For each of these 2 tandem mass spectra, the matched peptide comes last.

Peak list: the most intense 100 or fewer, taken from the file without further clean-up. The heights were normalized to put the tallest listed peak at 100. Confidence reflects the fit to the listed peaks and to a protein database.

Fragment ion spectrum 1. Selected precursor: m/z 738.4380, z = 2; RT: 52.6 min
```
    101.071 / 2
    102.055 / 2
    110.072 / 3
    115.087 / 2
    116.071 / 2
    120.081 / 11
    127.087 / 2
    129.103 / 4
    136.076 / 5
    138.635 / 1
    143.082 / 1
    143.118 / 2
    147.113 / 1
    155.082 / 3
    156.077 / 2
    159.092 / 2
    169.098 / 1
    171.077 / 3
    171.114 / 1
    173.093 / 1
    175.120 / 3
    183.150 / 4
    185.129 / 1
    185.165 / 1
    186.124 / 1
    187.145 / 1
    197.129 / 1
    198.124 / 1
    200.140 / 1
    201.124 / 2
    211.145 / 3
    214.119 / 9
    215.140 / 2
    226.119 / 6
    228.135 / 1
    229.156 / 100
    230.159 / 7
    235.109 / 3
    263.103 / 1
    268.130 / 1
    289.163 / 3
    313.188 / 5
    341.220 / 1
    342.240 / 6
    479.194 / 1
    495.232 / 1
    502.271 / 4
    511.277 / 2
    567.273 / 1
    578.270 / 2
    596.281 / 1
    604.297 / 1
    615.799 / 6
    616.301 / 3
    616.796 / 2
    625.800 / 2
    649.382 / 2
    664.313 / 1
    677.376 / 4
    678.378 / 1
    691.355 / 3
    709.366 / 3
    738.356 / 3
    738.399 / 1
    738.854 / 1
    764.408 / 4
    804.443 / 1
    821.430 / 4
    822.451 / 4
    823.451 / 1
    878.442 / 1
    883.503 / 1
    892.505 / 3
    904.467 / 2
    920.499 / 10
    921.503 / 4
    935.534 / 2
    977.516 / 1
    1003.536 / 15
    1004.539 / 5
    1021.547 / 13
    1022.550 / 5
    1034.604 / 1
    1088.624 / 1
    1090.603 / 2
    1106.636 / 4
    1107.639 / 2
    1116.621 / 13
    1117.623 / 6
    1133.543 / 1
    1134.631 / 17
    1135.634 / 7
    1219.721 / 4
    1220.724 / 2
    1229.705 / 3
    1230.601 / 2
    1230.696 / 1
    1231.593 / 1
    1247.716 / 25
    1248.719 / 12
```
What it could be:
1. VNVIGGHSGVTILPL, 99%
Modified residues: none
Chemical formula: C67H114N18O19
Explained intensity: 71%
Bonds covered: 9 of 14
Specificity: one end was not made by the enzyme
Interpreted peaks: 229.156: y2, 342.240: y3, 214.119: b2, 313.188: b3, 677.376: b7, 764.408: b8, 821.430: b9, 920.499: b10, 1021.547: b11, 511.277: b11++, 1134.631: b12, 1247.716: b13, 211.145: y2-H2O, 1003.536: b11-H2O, 502.271: b11-H2O++, 1116.621: b12-H2O, 1229.705: b13-H2O, 186.124: a2, 649.382: a7, 892.505: a10, 1106.636: a12, 1219.721: a13, 143.118: int(IG-CO), 171.114: int(IG), 187.145: int(TI-CO), 197.129: int(TI-H2O), 201.124: int(VT), 215.140: int(TI), 228.135: int(IGG), 110.072: imm(H), 230.159: y2 iso1, 678.378: b7 iso1, 921.503: b10 iso1, 1004.539: b11-H2O iso1, 1022.550: b11 iso1, 1107.639: a12 iso1, 1117.623: b12-H2O iso1, 1135.634: b12 iso1, 1220.724: a13 iso1, 1248.719: b13 iso1

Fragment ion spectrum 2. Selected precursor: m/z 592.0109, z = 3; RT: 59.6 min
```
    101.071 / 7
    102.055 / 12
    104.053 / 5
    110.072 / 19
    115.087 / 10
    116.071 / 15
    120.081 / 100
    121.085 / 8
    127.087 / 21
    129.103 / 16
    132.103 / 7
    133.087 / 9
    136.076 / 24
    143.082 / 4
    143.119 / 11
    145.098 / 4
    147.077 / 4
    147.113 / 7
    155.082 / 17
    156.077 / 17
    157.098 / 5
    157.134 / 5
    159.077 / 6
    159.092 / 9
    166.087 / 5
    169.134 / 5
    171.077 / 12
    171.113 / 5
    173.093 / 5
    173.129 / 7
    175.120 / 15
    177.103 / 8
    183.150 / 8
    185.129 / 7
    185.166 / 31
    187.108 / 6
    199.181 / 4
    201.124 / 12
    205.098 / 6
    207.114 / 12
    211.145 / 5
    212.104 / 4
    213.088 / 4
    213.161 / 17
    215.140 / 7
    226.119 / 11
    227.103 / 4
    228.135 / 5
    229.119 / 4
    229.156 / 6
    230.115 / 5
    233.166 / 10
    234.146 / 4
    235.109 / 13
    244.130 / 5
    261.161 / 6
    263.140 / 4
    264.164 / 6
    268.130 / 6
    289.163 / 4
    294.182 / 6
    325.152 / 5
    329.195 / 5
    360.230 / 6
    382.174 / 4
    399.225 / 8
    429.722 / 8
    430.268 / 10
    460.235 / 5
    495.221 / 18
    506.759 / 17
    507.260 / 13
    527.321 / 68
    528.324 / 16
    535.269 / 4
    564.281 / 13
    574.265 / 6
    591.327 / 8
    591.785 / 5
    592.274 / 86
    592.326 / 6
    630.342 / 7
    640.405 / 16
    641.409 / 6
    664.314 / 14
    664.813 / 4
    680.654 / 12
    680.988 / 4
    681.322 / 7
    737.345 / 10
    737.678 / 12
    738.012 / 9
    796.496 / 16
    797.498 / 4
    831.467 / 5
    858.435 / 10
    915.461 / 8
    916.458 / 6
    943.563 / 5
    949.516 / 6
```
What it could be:
1. VIFLTADAFGVLPPVSK, 99%
Modified residues: none
Chemical formula: C86H136N18O22
Explained intensity: 32%
Bonds covered: 9 of 16
Interpreted peaks: 147.113: y1, 234.146: y2, 430.268: y4, 527.321: y5, 264.164: y5++, 640.405: y6, 796.496: y8, 943.563: y9, 213.161: b2, 360.230: b3, 831.467: b8, 129.103: y1-H2O, 185.166: a2, 294.182: int(PPV), 120.081: imm(F), 121.085: imm(F) iso1, 528.324: y5 iso1, 641.409: y6 iso1, 797.498: y8 iso1

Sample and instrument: Proteins were cut into peptides with trypsin. Spectra were recorded on Orbitrap Exploris 480 using HCD fragmentation.